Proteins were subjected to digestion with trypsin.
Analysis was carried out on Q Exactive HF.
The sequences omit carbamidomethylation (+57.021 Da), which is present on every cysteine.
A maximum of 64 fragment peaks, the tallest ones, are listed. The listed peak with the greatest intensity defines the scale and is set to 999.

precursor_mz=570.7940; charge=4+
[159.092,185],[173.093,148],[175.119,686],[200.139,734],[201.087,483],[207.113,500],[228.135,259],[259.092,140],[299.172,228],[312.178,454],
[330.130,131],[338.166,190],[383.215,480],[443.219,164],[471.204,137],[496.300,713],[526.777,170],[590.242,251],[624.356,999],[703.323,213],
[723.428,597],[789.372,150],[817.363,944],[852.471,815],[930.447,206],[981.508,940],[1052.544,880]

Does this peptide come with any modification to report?
No, none to report.

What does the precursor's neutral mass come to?
Take the m/z, subtract 1.00728, multiply what remains by 4, and you get 2279.147 Da.

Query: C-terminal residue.
R = arginine.

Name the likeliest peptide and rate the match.
SFSHMLNLANLAEEVQIAHR, confident

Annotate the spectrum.
173.093,internal-AE-CO
175.119,y1
200.139,internal-LN-CO
201.087,internal-AE
207.113,a2
228.135,internal-LN
259.092,internal-EE
299.172,internal-NLA
312.178,y2
330.130,internal-AEE
383.215,y3
496.300,y4
526.777,y9++
590.242,b5
624.356,y5
703.323,b6
723.428,y6
789.372,a7
817.363,b7
852.471,y7
930.447,b8
981.508,y8
1052.544,y9

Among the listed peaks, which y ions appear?
y1, y2, y3, y4, y5, y6, y7, y8 and y9.

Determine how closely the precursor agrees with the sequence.
Calculated m/z: 570.7943; error: -0.5 ppm.

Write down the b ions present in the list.
b5, b6, b7 and b8.